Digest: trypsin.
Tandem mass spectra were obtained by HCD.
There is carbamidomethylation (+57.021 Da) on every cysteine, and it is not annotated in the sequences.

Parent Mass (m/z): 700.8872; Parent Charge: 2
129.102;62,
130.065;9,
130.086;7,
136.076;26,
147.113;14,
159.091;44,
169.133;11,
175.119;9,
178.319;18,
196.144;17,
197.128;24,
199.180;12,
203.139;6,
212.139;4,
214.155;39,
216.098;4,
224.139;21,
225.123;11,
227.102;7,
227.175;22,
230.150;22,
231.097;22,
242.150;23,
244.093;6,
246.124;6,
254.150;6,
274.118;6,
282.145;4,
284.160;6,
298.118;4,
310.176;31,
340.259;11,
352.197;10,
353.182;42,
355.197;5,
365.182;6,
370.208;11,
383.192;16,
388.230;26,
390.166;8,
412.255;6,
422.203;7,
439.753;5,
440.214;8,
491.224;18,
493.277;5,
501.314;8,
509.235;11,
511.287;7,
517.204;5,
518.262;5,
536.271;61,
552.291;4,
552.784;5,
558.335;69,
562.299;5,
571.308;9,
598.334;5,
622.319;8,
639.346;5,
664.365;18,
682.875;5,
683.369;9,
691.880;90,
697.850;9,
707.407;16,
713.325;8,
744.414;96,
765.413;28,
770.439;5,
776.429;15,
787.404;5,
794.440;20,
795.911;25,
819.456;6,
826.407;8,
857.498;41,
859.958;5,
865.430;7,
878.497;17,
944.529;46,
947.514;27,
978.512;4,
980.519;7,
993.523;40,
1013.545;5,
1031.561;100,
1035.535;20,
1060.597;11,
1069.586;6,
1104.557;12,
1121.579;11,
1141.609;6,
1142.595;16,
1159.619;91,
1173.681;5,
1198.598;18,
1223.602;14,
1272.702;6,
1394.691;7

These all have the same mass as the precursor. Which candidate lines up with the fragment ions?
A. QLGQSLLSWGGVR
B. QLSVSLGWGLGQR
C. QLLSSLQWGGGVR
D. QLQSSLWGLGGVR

Candidate D: QLQSSLWGLGGVR. Matched b and y ions: 6 for A, 4 for B, 7 for C and 13 for D.

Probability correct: 99%
Peak annotations: y(1) 175.119, y(4) 388.230, y(5) 501.314, y(6) 558.335, y(7) 744.414, y(8) 857.498, y(9) 944.529, y(10) 1031.561, y(11) 1159.619, y(12) 1272.702, b(2) 242.150, b(3) 370.208, b(9) 1013.545, y(11)-H2O 1141.609, y(11)-NH3 1142.595, y(11)-H2O++ 571.308, b(2)-H2O 224.139, b(2)-NH3 225.123, b(3)-H2O 352.197, b(3)-NH3 353.182, b(4)-NH3 440.214, b(6)-H2O 639.346, b(7)-NH3 826.407, a(2) 214.155, precursor-H2O++ 691.880, int. QS 216.098, immonium W 159.091